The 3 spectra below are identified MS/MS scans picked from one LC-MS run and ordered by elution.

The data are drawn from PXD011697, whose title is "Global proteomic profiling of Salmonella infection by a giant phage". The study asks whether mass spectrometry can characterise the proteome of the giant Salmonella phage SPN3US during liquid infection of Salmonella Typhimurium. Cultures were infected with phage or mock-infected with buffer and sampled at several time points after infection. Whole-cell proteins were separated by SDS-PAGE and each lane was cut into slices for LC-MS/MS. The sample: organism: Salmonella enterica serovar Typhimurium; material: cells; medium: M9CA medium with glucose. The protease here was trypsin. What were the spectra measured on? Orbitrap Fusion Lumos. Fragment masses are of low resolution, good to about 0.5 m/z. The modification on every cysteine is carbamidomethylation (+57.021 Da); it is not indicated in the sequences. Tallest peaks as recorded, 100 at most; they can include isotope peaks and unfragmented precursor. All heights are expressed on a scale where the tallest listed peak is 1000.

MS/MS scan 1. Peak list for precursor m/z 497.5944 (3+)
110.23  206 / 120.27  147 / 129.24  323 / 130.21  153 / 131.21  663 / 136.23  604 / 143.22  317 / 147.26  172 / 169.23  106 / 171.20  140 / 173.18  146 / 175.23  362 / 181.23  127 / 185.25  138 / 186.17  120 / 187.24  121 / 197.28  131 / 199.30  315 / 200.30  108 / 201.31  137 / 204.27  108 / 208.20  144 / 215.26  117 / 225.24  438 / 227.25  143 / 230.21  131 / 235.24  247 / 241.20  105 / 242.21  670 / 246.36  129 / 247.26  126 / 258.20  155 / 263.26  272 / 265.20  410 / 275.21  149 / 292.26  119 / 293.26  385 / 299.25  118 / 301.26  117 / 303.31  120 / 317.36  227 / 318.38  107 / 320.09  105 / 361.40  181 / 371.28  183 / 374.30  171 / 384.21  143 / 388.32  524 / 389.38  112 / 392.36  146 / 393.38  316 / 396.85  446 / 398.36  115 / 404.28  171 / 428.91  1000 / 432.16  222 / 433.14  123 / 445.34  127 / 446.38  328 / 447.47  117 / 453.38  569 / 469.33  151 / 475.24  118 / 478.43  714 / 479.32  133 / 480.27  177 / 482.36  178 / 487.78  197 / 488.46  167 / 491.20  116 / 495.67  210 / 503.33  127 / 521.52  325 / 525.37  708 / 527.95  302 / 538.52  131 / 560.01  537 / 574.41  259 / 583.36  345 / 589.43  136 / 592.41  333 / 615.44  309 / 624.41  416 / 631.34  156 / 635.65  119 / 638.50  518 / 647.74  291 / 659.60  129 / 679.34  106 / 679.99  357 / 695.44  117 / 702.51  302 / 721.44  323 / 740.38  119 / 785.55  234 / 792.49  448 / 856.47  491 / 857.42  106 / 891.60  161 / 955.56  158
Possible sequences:
- LQEYVAM(+15.99)LHAAAR at M+2	99%
Molecular formula: C65H105N19O19S; Theoretical neutral mass: 1487.7555 Da; Matched intensity: 36%; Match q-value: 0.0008
Fragment assignments:
ion	m/z
Imm-H	110.23
Imm-Y	136.23
y1	175.23
b2-NH3	225.24
b2	242.21
y2	246.36
y3-H2O	299.25
y3	317.36
b3	371.28
y4	388.32
y4 isotope	389.38
y7^2+	393.38
y8^2+	428.91
y9^2+	478.43
y5	525.37
y10^2+	560.01
y11^2+	624.41
y6	638.50
y7	785.55
y8	856.47
y8 isotope	857.42
y9	955.56

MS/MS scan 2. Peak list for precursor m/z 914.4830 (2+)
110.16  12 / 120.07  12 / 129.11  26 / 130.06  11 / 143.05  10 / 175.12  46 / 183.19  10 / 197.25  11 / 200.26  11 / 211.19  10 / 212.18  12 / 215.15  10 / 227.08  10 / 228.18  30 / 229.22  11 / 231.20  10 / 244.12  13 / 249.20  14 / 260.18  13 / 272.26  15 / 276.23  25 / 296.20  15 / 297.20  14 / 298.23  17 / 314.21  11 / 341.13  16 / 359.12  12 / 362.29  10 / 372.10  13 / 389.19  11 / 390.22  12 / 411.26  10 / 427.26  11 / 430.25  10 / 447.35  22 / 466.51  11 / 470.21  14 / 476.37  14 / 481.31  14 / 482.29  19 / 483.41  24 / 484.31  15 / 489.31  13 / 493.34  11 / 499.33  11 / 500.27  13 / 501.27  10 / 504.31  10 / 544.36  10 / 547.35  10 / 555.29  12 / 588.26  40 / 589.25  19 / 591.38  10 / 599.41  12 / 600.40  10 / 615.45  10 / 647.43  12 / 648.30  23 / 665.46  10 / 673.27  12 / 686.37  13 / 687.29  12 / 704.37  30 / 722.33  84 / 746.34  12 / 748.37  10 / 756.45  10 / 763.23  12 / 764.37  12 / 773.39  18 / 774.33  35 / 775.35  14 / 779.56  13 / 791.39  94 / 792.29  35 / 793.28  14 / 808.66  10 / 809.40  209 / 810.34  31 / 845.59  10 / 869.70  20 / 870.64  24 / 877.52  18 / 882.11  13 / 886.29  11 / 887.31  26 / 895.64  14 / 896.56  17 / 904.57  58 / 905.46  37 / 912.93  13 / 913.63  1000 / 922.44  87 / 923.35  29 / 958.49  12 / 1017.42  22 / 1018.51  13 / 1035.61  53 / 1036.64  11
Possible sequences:
- AGRTPNPDILCNKEIK at M+2	99%
Molecular formula: C77H132N24O25S; Theoretical neutral mass: 1824.9516 Da; Matched intensity: 25%; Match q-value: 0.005
Fragment assignments:
ion	m/z
b2	129.11
y2	260.18
y3	389.19
b5	483.41
y4-H2O	499.33
y6-H2O	773.39
y6-NH3	774.33
y6-NH3 isotope	775.35
y6	791.39
y6 isotope	792.29
b8	809.40
b8 isotope	810.34
y7	904.57
b9	922.44
b9 isotope	923.35
b10	1035.61
b10 isotope	1036.64

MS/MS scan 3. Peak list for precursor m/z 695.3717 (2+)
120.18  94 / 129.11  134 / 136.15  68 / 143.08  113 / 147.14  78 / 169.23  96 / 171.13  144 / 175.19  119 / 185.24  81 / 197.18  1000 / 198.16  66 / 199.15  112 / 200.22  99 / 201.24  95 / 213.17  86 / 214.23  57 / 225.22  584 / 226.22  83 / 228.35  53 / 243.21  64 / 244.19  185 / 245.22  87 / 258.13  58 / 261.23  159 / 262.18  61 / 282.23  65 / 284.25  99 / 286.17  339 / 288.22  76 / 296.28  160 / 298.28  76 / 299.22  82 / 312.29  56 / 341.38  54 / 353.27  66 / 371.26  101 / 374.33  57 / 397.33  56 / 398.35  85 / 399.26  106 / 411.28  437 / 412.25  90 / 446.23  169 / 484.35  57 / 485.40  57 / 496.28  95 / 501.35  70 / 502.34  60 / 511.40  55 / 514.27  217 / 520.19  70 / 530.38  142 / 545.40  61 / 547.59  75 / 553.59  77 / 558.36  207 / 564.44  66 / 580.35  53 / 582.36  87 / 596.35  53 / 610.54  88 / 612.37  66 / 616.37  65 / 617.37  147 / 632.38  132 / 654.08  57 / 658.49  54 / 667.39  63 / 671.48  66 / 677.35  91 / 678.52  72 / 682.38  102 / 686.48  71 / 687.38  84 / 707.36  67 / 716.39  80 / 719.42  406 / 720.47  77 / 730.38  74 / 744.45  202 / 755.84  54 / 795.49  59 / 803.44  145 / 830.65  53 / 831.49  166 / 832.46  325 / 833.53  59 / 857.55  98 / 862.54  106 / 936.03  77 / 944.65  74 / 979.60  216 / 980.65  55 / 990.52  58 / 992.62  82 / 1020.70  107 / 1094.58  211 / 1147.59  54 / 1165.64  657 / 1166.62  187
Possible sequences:
- (+26.02)-VVADFLSSVGVDR	85%
Theoretical neutral mass: 1388.7300 Da; Matched intensity: 47%; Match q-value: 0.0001
Fragment assignments:
ion	m/z
Imm-F	120.18
y1	175.19
a2	197.18
b2	225.22
b3	296.28
y3-H2O	371.26
b4	411.28
b4 isotope	412.25
y4	446.23
a5	530.38
y5	545.40
b5	558.36
y6	632.38
b6	671.48
prec-H2O^2+	686.48
y7	719.42
y7 isotope	720.47
y8	832.46
y8 isotope	833.53
b9	944.65
y9	979.60
y9 isotope	980.65
y10	1094.58
y11-H2O	1147.59
y11	1165.64
y11 isotope	1166.62